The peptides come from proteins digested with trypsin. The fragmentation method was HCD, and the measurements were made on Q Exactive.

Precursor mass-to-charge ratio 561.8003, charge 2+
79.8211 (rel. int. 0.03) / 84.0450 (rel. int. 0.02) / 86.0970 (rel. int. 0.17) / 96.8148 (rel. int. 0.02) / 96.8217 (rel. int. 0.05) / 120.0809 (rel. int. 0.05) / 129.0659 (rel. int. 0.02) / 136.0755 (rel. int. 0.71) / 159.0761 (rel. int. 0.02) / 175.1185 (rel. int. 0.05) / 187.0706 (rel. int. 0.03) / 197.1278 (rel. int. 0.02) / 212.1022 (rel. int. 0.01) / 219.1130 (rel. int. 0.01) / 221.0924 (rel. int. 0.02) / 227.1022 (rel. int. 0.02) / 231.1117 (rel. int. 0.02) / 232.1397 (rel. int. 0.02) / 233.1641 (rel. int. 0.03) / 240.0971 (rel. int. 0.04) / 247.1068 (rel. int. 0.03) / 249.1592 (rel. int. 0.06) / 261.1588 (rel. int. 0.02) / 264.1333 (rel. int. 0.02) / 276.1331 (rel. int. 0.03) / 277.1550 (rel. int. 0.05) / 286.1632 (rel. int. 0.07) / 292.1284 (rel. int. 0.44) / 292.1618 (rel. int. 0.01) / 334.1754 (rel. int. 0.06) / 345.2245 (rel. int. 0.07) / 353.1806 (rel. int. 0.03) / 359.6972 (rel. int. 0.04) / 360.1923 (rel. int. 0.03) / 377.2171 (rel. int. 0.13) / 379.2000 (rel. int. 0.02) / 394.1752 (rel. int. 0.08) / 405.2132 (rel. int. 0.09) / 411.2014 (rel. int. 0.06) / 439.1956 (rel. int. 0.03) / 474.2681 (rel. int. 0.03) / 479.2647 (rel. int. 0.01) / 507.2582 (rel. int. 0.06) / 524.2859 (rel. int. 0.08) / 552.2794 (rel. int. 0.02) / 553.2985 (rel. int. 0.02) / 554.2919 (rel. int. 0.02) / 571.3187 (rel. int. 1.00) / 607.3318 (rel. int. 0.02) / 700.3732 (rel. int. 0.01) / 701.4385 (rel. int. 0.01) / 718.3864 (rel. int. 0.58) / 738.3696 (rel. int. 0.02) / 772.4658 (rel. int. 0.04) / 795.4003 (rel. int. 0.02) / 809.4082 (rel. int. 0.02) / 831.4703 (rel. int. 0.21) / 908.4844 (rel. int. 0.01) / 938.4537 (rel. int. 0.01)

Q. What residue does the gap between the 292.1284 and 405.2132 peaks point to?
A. The two peaks differ by 113.0848; this matches leucine or isoleucine (L/I), residue mass 113.0841.

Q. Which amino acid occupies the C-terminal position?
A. R = arginine.

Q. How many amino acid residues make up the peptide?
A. Number of residues: 10.

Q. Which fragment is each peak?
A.
84.0450: imm. E-18
86.0970: imm. L/I
120.0809: imm. F
129.0659: b2
136.0755: imm. Y
175.1185: y1
221.0924: GY internal
227.1022: PE internal
232.1397: y2
233.1641: LF-28 internal
261.1588: LF internal
264.1333: a3
277.1550: y5-18^2
286.1632: y5^2
292.1284: b3
334.1754: GYL internal
345.2245: y3
359.6972: y6^2
377.2171: a4
405.2132: b4
474.2681: y4
524.2859: a5
552.2794: b5
554.2919: y5-17
571.3187: y5
700.3732: y6-18
718.3864: y6
831.4703: y7

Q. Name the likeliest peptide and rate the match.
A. AGYLFPEIGR
ID confidence: high

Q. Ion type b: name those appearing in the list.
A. b2, b3, b4 and b5.

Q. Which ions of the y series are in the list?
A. y1, y2, y3, y4, y5, y6 and y7.

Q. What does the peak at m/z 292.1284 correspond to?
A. The peak at m/z 292.1284 is assigned to b3, which represents the first 3 residues (AGY), charge 1+.

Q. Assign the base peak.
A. m/z 571.3187 represents y5, namely the last 5 residues (PEIGR), charge 1+.